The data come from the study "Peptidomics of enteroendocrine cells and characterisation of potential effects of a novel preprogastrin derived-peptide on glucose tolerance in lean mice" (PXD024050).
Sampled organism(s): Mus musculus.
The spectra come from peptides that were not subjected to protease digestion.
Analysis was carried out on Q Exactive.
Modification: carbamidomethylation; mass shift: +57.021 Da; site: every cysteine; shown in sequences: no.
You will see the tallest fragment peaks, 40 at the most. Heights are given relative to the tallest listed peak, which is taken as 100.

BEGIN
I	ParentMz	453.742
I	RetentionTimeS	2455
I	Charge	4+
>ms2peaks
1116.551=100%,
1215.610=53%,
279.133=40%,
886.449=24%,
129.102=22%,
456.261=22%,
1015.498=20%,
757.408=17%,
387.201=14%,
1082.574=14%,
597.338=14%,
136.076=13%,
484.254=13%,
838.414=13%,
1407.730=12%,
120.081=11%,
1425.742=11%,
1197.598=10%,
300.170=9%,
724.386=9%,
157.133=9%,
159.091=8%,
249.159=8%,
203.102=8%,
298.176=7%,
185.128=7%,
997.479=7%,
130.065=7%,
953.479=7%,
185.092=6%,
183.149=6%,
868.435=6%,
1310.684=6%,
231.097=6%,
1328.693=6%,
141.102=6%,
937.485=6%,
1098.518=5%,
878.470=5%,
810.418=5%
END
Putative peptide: IWSPLVTEEGKRHPY [0.99]
PTMs: none; Explained intensity: 58%; Bond coverage: 8 of 14; From protein: PDZ and LIM domain protein 1 (Pdlim1, O70400); Residues: 88-102; Taxon: Mus musculus; Neutral mass: 1810.939 Da; Order not fixed by the main ion series: I1-W2, V6-T7, G10-H13, P14-Y15
Peaks accounted for: immonium Y 136.076, immonium W 159.091, int. SP 185.092, int. TE-CO 203.102, int. TE 231.097, y2 279.133, int. SPL 298.176, b2 300.170, b3 387.201, a4 456.261, b4 484.254, b5 597.338, y6 757.408, y7-H2O 868.435, y7 886.449, y8-H2O 997.479, y8 1015.498, y10-H2O 1197.598, y10 1215.610, y11-H2O 1310.684, y11 1328.693, y12-H2O 1407.730, y12 1425.742